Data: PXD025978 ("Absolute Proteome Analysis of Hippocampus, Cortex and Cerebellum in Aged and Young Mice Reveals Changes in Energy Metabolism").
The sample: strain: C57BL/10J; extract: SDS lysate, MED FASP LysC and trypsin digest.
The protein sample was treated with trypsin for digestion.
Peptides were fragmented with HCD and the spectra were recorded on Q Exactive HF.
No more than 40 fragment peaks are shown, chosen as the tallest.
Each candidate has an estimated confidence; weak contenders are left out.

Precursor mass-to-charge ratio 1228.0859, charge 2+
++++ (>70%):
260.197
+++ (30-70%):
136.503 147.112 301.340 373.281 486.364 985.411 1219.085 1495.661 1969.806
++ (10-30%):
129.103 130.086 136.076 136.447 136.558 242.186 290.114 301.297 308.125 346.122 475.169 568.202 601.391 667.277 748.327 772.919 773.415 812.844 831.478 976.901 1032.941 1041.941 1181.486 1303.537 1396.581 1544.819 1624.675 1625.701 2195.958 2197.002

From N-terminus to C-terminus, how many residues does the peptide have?
21 residues in total.

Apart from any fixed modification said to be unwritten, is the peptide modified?
No modification to report.

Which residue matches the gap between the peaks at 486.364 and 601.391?
The spacing of 115.027 matches aspartate (D), whose residue mass is 115.027.

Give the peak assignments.
| m/z | ion |
|---|---|
| 129.103 | y1-H2O |
| 130.086 | y1-NH3 |
| 136.076 | imm. Y |
| 147.112 | y1 |
| 242.186 | y2-H2O |
| 260.197 | y2 |
| 290.114 | b3-H2O |
| 308.125 | b3 |
| 346.122 | internal TED |
| 373.281 | y3 |
| 475.169 | internal ETED |
| 486.364 | y4 |
| 568.202 | b5 |
| 601.391 | y5 |
| 667.277 | b6 |
| 748.327 | b13^2 |
| 772.919 | y13^2 |
| 773.415 | y13^2 13C |
| 812.844 | b14^2 |
| 831.478 | y7 |
| 976.901 | b17-NH3^2 |
| 985.411 | b17^2 |
| 1032.941 | b18-H2O^2 |
| 1041.941 | b18^2 |
| 1181.486 | b10 |
| 1219.085 | p-H2O^2 |
| 1396.581 | b12 |
| 1495.661 | b13 |
| 1544.819 | y13 |
| 1624.675 | b14 |
| 1969.806 | b17 |
| 2195.958 | b19 |

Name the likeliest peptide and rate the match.
GSYMEVEDNRSQVETEDLILK (confidence 99%)

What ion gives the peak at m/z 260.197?
The peak at m/z 260.197 comes from y2, that is, the last 2 residues (LK), charge 1+.

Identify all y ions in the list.
y1, y2, y3, y4, y5, y7 and y13.